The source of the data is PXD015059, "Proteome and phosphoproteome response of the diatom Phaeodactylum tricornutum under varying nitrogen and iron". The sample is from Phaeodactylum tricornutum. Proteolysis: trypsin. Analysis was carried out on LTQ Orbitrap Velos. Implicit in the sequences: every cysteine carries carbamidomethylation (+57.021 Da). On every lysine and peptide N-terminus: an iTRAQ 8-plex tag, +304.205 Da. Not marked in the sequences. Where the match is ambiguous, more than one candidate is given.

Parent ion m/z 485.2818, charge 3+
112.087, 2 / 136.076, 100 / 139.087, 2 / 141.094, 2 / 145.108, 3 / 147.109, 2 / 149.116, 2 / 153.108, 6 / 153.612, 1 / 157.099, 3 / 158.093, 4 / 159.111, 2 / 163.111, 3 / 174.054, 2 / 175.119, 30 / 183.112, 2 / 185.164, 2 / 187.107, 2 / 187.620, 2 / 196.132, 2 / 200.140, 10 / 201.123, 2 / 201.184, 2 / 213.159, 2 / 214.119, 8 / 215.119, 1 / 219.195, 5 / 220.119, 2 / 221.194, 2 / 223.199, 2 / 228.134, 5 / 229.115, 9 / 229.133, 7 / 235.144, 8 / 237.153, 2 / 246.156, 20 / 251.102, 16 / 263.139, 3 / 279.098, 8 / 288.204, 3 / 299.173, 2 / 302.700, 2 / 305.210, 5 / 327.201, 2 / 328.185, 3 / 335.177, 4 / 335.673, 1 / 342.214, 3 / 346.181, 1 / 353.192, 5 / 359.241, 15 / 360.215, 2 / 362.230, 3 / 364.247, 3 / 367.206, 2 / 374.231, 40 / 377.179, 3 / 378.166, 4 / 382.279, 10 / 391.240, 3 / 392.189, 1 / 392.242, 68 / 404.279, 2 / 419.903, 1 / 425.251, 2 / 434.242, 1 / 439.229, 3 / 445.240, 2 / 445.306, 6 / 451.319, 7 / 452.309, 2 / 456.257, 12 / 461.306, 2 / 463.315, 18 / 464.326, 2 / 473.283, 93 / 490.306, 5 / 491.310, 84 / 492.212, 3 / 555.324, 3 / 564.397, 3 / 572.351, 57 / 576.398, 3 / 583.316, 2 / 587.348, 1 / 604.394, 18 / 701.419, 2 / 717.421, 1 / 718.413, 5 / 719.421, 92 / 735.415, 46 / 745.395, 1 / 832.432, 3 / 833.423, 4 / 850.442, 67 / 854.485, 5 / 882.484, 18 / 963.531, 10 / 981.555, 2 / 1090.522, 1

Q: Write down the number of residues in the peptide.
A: Residues: 10.

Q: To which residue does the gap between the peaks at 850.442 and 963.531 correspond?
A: They sit 113.089 apart, and that matches leucine or isoleucine (L/I) (residue mass 113.084).

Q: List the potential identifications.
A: SVLDYVNIAR
Certainty: 0.99
Alternative assignments: nothing close

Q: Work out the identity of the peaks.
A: 112.087 (immonium R-NH3), 136.076 (immonium Y), 158.093 (y1-NH3), 175.119 (y1), 185.164 (VL-CO internal), 200.140 (NI-CO internal), 213.159 (VL internal), 214.119 (VN internal), 228.134 (NI internal), 229.133 (y2-NH3), 235.144 (YV-CO internal), 246.156 (y2), 251.102 (DY-CO internal), 263.139 (YV internal), 279.098 (DY internal), 299.173 (NIA internal), 305.210 (intact tag), 327.201 (VNI internal), 328.185 (VLD internal), 342.214 (y3-NH3), 359.241 (y3), 364.247 (a1), 377.179 (YVN internal), 378.166 (DYV internal), 392.242 (b1), 456.257 (y4-NH3), 463.315 (a2), 473.283 (y4), 491.310 (b2), 492.212 (DYVN internal), 555.324 (y5-NH3), 572.351 (y5), 576.398 (a3), 604.394 (b3), 701.419 (b4-H2O), 719.421 (b4), 735.415 (y6), 832.432 (y7-H2O), 833.423 (y7-NH3), 850.442 (y7), 882.484 (b5), 963.531 (y8), 981.555 (b6)

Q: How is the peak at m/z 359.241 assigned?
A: Peak at m/z 359.241, assigned y3: the last 3 residues (IAR), charge 1+.

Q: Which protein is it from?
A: Ribosomal protein S6 (PHATRDRAFT_39131, B7G7X0), residues 91 to 100.

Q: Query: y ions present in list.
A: y1, y2, y3, y4, y5, y6, y7 and y8.

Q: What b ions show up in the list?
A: b1, b2, b3, b4, b5 and b6.